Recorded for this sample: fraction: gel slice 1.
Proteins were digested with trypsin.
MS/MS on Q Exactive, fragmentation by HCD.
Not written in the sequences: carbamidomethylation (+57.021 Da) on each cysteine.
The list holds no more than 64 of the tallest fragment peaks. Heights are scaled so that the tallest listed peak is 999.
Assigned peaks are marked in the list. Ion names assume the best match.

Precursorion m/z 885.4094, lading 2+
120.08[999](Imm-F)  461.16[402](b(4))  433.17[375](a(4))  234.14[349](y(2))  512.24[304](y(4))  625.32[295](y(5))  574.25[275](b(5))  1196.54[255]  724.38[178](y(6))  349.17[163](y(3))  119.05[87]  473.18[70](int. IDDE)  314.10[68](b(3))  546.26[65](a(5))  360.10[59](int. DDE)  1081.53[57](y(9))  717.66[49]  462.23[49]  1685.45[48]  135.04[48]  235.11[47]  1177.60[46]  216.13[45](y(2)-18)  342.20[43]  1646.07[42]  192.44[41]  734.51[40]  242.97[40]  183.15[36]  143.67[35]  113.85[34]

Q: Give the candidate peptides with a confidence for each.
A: [Gln->pyro-Glu]-QSDFIDDEIVIYDSK
Confidence in the match: 0.99

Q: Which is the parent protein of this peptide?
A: Poly [ADP-ribose] polymerase (DDB_G0286613, Q54LJ4, Dictyostelium discoideum), residues 675 to 689.

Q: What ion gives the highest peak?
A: Ion: Imm-F. m/z: 120.08. Corresponds to the immonium ion of phenylalanine.